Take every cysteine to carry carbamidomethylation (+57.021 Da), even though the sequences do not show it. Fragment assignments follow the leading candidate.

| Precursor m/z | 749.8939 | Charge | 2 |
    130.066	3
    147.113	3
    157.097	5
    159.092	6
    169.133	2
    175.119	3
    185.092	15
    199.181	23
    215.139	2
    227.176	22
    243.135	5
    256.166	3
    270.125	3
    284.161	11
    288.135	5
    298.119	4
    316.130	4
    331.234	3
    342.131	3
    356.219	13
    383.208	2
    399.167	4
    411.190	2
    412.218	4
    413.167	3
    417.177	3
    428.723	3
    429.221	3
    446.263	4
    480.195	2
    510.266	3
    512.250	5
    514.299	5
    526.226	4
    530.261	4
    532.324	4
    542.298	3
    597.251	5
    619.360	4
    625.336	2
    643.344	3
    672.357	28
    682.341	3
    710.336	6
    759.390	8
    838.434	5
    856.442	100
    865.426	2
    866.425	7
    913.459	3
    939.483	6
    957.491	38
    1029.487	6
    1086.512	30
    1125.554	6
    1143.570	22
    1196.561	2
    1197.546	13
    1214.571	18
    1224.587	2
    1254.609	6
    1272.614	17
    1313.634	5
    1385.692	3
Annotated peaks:
ion	m/z
y1	147.113
y3	331.234
y4	446.263
y6	672.357
y7	759.390
y8	856.442
y8++	428.723
y9	957.491
y10	1143.570
y11	1272.614
y12	1385.692
b2	227.176
b3	356.219
b4	542.298
b5	643.344
y8-H2O	838.434
y9-H2O	939.483
y10-H2O	1125.554
y11-H2O	1254.609
b5-H2O	625.336
a2	199.181
internal-PS-CO	157.097
internal-PS	185.092
internal-LE-CO	215.139
internal-LE	243.135
internal-WT-H2O	270.125
internal-WT	288.135
internal-EW-H2O	298.119
internal-EW	316.130
internal-PED	342.131
internal-EWT-H2O	399.167
internal-PSPE	411.190
internal-PEDA	413.167
internal-EWT	417.177
internal-LEWT	530.261
internal-PSPEDA	597.251
Imm-W	159.092
y8++ 13C	429.221
Proposed peptide: ILEWTPSPEDALK, probability 99%
Elemental formula: C69H107N15O22
Calculated mass: 1497.7715 Da
Bonds covered: 10 of 12
From protein: Deoxyribodipyrimidine photo-lyase (LOC113502134, A0A7E5WF40)
Location: 436-448
Protein's organism: Trichoplusia ni
Precursor neutral mass: 1497.773 Da
Residues whose order the peaks leave open: P8-E9, A11-L12

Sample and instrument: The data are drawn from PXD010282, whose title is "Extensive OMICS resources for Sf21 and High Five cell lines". Species in the dataset: Spodoptera frugiperda and Trichoplusia ni. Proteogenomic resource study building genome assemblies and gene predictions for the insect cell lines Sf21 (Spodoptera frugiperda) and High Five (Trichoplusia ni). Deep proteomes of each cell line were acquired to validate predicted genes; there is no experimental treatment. Digestion was done with trypsin. The software merged each recognised isotope cluster into one peak at charge 1.